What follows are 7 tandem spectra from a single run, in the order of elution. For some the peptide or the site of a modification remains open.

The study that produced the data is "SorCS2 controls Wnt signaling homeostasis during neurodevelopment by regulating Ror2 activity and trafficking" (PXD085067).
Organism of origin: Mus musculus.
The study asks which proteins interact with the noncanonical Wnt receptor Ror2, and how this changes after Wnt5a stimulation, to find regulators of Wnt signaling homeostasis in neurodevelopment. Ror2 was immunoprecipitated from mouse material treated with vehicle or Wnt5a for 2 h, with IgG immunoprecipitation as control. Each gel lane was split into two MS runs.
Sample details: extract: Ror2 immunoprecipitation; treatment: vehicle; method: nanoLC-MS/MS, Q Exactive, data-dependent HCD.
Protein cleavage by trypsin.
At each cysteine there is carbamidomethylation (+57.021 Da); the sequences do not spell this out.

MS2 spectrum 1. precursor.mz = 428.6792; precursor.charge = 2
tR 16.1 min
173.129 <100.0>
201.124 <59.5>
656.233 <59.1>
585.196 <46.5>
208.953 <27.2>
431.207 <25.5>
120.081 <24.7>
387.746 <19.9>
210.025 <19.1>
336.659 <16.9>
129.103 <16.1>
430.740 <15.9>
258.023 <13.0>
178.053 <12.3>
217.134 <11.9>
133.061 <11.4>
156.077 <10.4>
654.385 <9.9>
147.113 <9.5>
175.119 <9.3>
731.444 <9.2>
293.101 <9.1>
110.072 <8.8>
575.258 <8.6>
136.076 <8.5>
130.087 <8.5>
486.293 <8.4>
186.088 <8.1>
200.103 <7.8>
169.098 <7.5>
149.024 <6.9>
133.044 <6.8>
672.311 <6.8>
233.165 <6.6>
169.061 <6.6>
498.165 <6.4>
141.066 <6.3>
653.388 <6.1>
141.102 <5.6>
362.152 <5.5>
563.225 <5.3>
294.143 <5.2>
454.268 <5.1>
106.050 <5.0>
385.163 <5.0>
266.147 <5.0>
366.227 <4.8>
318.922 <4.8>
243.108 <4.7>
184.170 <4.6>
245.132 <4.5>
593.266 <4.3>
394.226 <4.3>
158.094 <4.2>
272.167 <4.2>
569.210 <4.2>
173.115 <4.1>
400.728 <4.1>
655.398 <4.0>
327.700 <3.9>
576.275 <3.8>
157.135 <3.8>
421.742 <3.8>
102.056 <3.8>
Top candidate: unidentified

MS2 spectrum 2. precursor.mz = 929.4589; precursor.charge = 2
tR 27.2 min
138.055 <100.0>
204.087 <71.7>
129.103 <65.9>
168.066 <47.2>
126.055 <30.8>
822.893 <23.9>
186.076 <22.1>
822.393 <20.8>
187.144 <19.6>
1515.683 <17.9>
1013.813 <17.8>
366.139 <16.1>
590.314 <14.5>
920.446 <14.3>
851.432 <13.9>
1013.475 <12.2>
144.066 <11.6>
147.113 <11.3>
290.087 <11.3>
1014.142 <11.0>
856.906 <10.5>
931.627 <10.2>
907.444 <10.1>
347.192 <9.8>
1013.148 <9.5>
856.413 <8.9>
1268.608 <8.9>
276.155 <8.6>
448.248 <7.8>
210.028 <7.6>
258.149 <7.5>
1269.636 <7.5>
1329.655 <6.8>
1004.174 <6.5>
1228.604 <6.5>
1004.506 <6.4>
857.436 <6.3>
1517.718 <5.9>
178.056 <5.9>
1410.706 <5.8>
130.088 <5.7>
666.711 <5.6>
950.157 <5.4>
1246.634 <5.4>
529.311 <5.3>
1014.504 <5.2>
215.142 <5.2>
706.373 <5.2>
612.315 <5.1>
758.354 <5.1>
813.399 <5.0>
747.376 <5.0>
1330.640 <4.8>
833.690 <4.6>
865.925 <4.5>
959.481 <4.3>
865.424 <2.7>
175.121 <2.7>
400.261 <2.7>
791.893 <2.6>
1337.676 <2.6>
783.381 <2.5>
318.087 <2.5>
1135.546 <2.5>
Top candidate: TLKGETTTEAVDAATAEK with a sodium ion in place of a proton (+21.982 Da) (unlocalised)
Posterior probability: 0.90
Assigned peaks:
y1-H2O: 129.103
y1-NH3: 130.088
y1: 147.113
a2: 187.144
b2: 215.142
y2-H2O: 258.149
y2: 276.155
y3: 347.192
b4: 400.261
y4: 448.248
y6: 590.314
b15-H2O(2+): 747.376
y15(2+): 758.354
b16-NH3(2+): 783.381
b16(2+): 791.893
y16-H2O(2+): 813.399
y16(2+): 822.393
y16(2+) iso1: 822.893
b17(2+): 856.413
y9-H2O: 857.436
p-H2O(2+): 920.446
y10: 1004.506
b11-H2O: 1135.546
b12: 1268.608
b14: 1410.706
y15: 1515.683

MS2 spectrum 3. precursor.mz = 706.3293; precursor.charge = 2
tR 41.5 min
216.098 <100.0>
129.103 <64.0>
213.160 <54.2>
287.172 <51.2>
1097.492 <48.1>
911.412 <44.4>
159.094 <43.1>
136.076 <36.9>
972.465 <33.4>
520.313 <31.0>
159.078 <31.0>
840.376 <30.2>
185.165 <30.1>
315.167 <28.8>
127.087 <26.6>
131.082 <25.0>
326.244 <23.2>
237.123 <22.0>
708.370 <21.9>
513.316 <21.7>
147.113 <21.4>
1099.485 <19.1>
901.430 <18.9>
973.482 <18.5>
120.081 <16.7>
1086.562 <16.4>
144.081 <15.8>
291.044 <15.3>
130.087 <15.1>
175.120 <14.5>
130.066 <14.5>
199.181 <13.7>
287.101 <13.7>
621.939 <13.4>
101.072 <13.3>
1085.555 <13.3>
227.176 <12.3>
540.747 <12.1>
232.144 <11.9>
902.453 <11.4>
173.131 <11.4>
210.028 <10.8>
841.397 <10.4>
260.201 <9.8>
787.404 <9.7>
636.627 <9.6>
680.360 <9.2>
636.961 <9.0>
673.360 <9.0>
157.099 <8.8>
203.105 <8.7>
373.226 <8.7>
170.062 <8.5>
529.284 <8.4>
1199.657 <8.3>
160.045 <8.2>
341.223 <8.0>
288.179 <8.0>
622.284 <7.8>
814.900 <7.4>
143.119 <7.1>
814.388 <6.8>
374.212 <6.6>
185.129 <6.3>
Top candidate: SAGVWACCPYLK
Posterior probability: 0.99
Assigned peaks:
y1-H2O: 129.103
y1-NH3: 130.087
a2: 131.082
immonium Y: 136.076
y1: 147.113
b2: 159.078
immonium W: 159.094
b3: 216.098
a4: 287.172
b4: 315.167
y4: 520.313
y6: 840.376
y7: 911.412
y8: 1097.492

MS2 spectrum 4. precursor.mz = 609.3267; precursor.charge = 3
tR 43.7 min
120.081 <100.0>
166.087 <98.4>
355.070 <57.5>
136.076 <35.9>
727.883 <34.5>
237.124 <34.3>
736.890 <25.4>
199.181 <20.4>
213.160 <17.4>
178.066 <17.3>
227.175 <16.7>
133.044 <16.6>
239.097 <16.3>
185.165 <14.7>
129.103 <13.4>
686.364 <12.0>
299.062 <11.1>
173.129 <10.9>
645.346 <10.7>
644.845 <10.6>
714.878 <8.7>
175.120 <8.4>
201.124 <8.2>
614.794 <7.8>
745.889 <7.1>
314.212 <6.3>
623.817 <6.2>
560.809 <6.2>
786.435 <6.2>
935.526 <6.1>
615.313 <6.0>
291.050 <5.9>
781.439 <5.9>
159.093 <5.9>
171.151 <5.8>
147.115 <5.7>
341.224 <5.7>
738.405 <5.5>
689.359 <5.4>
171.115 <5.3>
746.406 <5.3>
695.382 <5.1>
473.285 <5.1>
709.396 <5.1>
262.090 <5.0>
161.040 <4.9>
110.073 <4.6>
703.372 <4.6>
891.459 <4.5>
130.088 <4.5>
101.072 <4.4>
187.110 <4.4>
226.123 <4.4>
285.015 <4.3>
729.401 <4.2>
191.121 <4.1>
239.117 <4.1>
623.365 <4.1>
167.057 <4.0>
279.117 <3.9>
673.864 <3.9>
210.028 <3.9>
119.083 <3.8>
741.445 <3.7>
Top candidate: LLYTLHGHQGPATTVAF
Posterior probability: 0.85
Competing matches: another sequence or form 0.15
Assigned peaks:
immonium Q: 101.072
immonium H: 110.073
immonium F: 120.081
immonium Y: 136.076
y1: 166.087
int TV-CO: 173.129
a2: 199.181
int TV: 201.124
b2: 227.175
y2: 237.124
b12(2+): 644.845
b12(2+) iso1: 645.346
b13-H2O(2+): 686.364
b14-H2O(2+): 736.890
b14(2+): 745.889
y9: 891.459

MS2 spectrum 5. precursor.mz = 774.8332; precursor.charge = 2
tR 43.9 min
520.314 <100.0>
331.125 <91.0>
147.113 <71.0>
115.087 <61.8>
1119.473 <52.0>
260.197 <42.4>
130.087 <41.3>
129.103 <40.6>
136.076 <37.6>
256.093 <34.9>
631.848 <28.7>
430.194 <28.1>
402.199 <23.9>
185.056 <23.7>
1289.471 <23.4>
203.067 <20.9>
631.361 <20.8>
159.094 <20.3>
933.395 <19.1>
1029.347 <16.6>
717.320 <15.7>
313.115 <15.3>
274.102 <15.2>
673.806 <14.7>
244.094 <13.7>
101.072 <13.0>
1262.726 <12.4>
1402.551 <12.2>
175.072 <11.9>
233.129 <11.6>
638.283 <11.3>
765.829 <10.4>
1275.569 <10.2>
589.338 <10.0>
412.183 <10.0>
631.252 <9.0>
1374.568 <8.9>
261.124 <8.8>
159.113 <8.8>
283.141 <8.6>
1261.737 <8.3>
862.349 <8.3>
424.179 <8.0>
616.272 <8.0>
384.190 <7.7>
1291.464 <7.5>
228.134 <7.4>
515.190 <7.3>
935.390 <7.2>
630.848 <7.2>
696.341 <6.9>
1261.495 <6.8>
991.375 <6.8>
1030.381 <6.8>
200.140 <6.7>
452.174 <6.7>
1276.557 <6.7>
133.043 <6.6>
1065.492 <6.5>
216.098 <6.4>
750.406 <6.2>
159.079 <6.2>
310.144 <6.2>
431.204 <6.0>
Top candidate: no peptide assigned

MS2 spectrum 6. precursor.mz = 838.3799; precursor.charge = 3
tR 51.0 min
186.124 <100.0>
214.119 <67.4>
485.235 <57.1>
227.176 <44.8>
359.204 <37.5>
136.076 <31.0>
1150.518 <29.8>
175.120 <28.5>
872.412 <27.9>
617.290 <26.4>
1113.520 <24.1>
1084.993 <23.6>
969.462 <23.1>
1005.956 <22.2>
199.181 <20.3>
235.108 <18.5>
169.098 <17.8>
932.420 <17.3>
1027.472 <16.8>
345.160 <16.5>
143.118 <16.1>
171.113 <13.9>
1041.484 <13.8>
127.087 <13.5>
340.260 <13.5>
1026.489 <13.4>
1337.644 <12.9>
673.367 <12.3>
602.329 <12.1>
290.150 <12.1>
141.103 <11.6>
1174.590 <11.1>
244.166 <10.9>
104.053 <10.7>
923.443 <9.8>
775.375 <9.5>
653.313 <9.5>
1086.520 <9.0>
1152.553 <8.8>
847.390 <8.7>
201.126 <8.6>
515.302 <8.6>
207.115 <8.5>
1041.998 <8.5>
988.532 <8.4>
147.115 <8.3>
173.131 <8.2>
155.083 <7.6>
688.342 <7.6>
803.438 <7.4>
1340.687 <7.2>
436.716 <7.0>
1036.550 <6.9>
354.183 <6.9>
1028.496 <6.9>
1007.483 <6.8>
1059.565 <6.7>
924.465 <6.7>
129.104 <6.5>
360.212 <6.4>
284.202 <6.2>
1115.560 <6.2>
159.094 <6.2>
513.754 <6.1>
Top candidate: NVMSAFGLTDDQVSGPPSAPTEDR and a sodium ion in place of a proton (+21.982 Da), position not fixed by the fragments
Posterior probability: 0.90
Assigned peaks:
immonium M: 104.053
int GP-CO: 127.087
int AP-CO: 141.103
int GL-CO: 143.118
int GP: 155.083
int AP: 169.098
int GL: 171.113
y1: 175.120
a2: 186.124
b2: 214.119
y2: 290.150
b3: 345.160
y9(2+): 485.235
y5: 617.290
y8: 872.412
y18(2+): 932.420
y9: 969.462
y19(2+): 1005.956
y10: 1026.489
y20(2+): 1041.484
y21(2+): 1084.993
y11: 1113.520
y22(2+): 1150.518

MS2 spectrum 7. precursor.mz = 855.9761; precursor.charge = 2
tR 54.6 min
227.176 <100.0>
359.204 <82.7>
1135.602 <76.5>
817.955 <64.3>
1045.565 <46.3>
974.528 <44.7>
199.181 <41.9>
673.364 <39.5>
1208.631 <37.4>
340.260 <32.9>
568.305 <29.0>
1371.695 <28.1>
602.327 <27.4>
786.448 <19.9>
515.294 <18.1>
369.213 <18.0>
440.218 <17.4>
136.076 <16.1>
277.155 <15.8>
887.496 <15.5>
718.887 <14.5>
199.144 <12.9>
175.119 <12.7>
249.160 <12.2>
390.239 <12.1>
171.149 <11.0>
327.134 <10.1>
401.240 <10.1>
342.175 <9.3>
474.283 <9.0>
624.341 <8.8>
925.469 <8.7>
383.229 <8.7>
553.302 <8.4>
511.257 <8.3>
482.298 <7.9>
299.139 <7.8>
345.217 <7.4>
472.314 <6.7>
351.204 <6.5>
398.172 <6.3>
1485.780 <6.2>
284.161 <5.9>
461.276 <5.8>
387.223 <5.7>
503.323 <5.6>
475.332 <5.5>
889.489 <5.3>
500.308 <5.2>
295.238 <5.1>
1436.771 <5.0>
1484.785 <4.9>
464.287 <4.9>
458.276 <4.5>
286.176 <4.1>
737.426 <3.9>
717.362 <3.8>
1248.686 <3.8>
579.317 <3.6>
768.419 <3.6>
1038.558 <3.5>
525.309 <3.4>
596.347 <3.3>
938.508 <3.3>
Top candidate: unidentified